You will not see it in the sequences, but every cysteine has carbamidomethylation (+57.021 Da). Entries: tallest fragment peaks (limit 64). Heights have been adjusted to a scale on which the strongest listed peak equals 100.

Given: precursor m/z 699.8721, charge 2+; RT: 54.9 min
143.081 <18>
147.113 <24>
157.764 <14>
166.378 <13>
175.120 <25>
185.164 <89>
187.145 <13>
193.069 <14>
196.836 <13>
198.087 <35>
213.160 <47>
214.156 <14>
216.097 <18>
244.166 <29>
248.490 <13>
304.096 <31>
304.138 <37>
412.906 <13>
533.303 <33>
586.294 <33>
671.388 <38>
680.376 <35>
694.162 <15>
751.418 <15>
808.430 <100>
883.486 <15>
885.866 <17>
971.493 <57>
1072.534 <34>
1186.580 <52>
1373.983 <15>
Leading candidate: IVNTYGAFGSITR, probability 0.99
Monoisotopic mass: 1397.7303 Da
Matched intensity: 59%
Bonds covered: 8 of 12
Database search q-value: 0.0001
Source protein: Lipase maturation factor 1 (LMF1, Q0P5C0)
Location: 396-408
Order taken from the database: I1-V2, G9-T12
Peak assignments: y1 = 175.120, a2 = 185.164, NT-H2O internal = 198.087, b2 = 213.160, NT internal = 216.097, y5 = 533.303, y6 = 680.376, y7 = 751.418, y8 = 808.430, y9 = 971.493, y10 = 1072.534, y11 = 1186.580

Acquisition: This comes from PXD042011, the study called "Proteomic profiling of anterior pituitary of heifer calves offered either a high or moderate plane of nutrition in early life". Sampled organism(s): Bos taurus. Proteolytic enzyme: trypsin. Fragmentation: HCD; instrument: Q Exactive HF.